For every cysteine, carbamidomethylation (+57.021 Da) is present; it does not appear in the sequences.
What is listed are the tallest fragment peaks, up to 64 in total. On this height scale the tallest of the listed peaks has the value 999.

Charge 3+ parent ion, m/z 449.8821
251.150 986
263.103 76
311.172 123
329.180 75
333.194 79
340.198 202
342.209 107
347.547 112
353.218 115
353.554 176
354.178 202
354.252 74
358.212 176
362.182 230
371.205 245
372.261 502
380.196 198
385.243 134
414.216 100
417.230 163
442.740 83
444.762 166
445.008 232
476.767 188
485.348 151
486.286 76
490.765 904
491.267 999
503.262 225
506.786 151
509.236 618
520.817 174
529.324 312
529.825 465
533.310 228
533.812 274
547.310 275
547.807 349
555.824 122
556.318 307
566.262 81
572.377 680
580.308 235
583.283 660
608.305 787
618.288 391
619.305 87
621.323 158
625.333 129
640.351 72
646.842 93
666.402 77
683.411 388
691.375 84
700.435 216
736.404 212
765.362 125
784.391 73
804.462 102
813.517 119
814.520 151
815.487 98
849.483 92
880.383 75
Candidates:
  KGQGPDFDYLHA | fairly high
Explained intensity: 14% | Backbone bonds with an ion: 6 of 11 | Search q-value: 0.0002 | Protein: 2-oxoisovalerate dehydrogenase subunit alpha (MXAN_4564, Q1D3P1) | Position in protein: 70-81 | Organism: Myxococcus xanthus | Observed mass: 1346.624 Da | Cleavage: one end was not made by the enzyme
Peak assignments:
251.150 986 none
263.103 76 none
311.172 123 none
329.180 75 none
333.194 79 none
340.198 202 y3
342.209 107 none
347.547 112 none
353.218 115 none
353.554 176 none
354.178 202 b4-NH3
354.252 74 none
358.212 176 none
362.182 230 none
371.205 245 b4
372.261 502 none
380.196 198 none
385.243 134 none
414.216 100 none
417.230 163 none
442.740 83 none
444.762 166 none
445.008 232 none
476.767 188 none
485.348 151 none
486.286 76 none
490.765 904 none
491.267 999 none
503.262 225 y4
506.786 151 none
509.236 618 none
520.817 174 none
529.324 312 none
529.825 465 none
533.310 228 none
533.812 274 none
547.310 275 none
547.807 349 none
555.824 122 none
556.318 307 none
566.262 81 b6-NH3
572.377 680 none
580.308 235 none
583.283 660 b6
608.305 787 none
618.288 391 y5
619.305 87 none
621.323 158 none
625.333 129 none
640.351 72 none
646.842 93 none
666.402 77 none
683.411 388 none
691.375 84 none
700.435 216 none
736.404 212 none
765.362 125 y6
784.391 73 none
804.462 102 none
813.517 119 none
814.520 151 none
815.487 98 none
849.483 92 none
880.383 75 y7

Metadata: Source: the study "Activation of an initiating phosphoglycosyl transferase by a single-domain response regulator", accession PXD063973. The origin of the sample is Myxococcus xanthus DK 1622. Protein cleavage by trypsin. Instrument: Orbitrap Exploris 480, HCD.